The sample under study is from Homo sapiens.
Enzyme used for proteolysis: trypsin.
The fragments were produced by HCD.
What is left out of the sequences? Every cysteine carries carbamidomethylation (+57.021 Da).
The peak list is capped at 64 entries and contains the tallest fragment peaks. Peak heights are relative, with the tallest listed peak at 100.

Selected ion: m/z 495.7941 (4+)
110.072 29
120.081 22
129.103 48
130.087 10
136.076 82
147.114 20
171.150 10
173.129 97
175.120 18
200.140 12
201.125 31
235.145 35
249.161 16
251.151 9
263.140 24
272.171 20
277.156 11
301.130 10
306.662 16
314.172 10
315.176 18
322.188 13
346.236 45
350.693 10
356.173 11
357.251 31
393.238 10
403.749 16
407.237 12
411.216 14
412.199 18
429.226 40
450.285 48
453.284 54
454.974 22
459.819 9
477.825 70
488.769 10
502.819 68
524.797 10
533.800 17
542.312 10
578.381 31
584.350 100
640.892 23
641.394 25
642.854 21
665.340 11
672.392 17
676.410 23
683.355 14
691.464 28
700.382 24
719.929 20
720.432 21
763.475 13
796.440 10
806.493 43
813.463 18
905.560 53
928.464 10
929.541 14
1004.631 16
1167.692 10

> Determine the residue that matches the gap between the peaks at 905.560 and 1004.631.
Observed 99.071, residue mass 99.068, matched to valine (V).

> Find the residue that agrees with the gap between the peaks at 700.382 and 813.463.
Measured gap 113.081 versus residue mass 113.084: a match to leucine or isoleucine (L/I).

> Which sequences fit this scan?
KYHISALYVVDLKKFR
Estimated probability: 99%

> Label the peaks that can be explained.
ion	m/z
Imm-H	110.072
Imm-F	120.081
Imm-Y	136.076
internal IS-CO	173.129
y1	175.120
internal IS	201.125
internal YV-CO	235.145
internal LY-CO	249.161
internal HI	251.151
internal YV	263.140
internal LY	277.156
internal YH	301.130
b5-NH3(2+)	306.662
internal VVD	314.172
b5(2+)	315.176
y2	322.188
y5(2+)	346.236
b6(2+)	350.693
y6(2+)	403.749
b7(2+)	407.237
b3-H2O	411.216
b3-NH3	412.199
b3	429.226
y3	450.285
y7(2+)	453.284
b8(2+)	488.769
y8(2+)	502.819
b4	542.312
y4	578.381
y9(2+)	584.350
y10(2+)	640.892
y10(2+) isotope	641.394
y11(2+)	676.410
b6-NH3	683.355
y5	691.464
b6	700.382
y12(2+)	719.929
y12(2+) isotope	720.432
b7-NH3	796.440
y6	806.493
b7	813.463
y7	905.560
y8	1004.631
y9	1167.692

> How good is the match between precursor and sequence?
m/z (calc) = 495.7912; error = +5.9 ppm.

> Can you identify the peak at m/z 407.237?
m/z 407.237: b7(2+), the first 7 residues (KYHISAL), charge 2+.

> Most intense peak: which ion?
The ion y9(2+) gives the peak at m/z 584.350; it corresponds to the last 9 residues (YVVDLKKFR), charge 2+.

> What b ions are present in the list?
b3, b4, b5, b6, b7 and b8.